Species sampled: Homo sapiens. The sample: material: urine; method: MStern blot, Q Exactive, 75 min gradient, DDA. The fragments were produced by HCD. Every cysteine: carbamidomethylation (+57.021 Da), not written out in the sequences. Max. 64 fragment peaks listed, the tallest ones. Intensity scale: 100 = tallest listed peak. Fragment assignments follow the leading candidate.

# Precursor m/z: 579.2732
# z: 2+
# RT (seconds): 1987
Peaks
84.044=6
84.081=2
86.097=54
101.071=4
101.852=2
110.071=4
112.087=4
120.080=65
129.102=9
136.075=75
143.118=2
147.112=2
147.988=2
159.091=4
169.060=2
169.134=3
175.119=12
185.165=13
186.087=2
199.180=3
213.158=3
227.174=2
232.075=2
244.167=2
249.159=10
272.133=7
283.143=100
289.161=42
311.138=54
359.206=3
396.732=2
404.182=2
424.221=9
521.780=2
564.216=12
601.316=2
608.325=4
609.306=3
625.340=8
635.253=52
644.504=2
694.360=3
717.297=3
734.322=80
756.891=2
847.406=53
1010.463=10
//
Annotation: 283.143 [a2]; 734.322 [y6]; 136.075 [immonium Y]; 120.080 [immonium F]; 86.097 [immonium L/I]; 311.138 [b2]; 847.406 [y7]; 635.253 [y5]; 289.161 [y2]; 185.165 [int IV-CO]; 175.119 [y1]; 564.216 [y4]; 1010.463 [y8]; 424.221 [b3]; 272.133 [y2-NH3]; 112.087 [immonium R-NH3]; 213.158 [int IV]; 717.297 [y6-NH3]; 232.075 [int AC]
Peptide candidates:
* FYIVACDNR, 99%
Modified residues: only the fixed ones; Theoretical neutral mass: 1156.5335 Da; From protein: Non-secretory ribonuclease (RNASE2, P10153); Location: 133-141; Neutral mass: 1156.532 Da